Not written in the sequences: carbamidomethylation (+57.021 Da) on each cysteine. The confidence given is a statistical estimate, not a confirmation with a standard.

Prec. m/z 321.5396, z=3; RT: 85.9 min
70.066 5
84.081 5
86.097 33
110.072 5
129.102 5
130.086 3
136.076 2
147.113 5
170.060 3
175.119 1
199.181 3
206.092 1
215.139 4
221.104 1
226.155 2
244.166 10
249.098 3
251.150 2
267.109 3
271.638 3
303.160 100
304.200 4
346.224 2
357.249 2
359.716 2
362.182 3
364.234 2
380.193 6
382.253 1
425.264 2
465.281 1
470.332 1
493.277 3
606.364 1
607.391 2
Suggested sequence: LLEHLLPK
Posterior probability: 99%
Also possible: none
Mods: none
Precursor mass error: +1.0 ppm
Cleavages seen: 6 of 7
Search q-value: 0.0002
From protein: Replication factor C subunit 3 (rfc-3, Q18547)
Species: Caenorhabditis elegans
Neutral mass: 961.597 Da
Stretches of unproven order: L2-E3
Matched peaks: 147.113 (y1), 244.166 (y2), 357.249 (y3), 470.332 (y4), 607.391 (y5), 304.200 (y5++), 425.264 (y7++), 493.277 (b4), 606.364 (b5), 129.102 (y1-H2O), 130.086 (y1-NH3), 226.155 (y2-H2O), 359.716 (y6-H2O++), 199.181 (a2), 465.281 (a4), 362.182 (LEH-H2O internal), 364.234 (HLL internal), 380.193 (LEH internal), 70.066 (immonium P), 84.081 (immonium K-NH3), 86.097 (immonium L/I), 110.072 (immonium H)

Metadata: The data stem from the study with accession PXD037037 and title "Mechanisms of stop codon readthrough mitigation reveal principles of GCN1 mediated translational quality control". Species listed for the study: Caenorhabditis elegans and Homo sapiens. Enzymatic digestion was performed using trypsin. The instrument in this experiment was Q Exactive HF; ions were fragmented by HCD.